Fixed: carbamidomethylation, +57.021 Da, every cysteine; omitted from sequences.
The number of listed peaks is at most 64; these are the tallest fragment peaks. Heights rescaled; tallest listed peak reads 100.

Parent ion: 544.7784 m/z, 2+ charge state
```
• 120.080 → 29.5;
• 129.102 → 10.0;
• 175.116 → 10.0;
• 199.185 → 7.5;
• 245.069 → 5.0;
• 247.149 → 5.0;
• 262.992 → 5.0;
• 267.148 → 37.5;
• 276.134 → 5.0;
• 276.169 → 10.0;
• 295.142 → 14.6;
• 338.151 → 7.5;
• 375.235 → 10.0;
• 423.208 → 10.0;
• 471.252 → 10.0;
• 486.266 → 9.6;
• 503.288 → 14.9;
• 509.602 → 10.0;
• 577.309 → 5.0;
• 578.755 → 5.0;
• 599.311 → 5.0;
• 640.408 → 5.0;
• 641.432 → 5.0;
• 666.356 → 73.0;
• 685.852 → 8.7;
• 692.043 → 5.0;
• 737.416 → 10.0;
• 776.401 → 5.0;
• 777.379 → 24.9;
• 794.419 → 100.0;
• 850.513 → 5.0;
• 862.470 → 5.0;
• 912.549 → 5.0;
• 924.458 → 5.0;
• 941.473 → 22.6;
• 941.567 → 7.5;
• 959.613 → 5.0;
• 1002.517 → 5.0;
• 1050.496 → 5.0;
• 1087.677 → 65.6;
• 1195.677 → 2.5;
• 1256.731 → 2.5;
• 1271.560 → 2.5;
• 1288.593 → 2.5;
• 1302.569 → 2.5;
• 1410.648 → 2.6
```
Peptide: FFQYQVTR
Estimated probability: 0.99
Other possibilities: none
Chemical formula: C52H73N13O13 | Mass error: -2.6 ppm | Bonds covered: 7 of 7 | From protein: Serine/threonine-protein phosphatase with EF-hands (PPEF1, A0A8D1HS82)
Matched peaks: y1 175.116, y2 276.169, y3 375.235, y4 503.288, y5 666.356, y6 794.419, y7 941.473, y7^2 471.252, b2 295.142, b3 423.208, y4-17 486.266, y6-18 776.401, y6-17 777.379, y7-17 924.458, a2 267.148, internal FQ 276.134, immonium F 120.080

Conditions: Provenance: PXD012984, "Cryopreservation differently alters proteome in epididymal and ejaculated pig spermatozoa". Sample organism: Sus scrofa domesticus. Recorded for this sample: material: spermatozoa. The proteins were cleaved with trypsin. Spectrometer: TripleTOF 5600.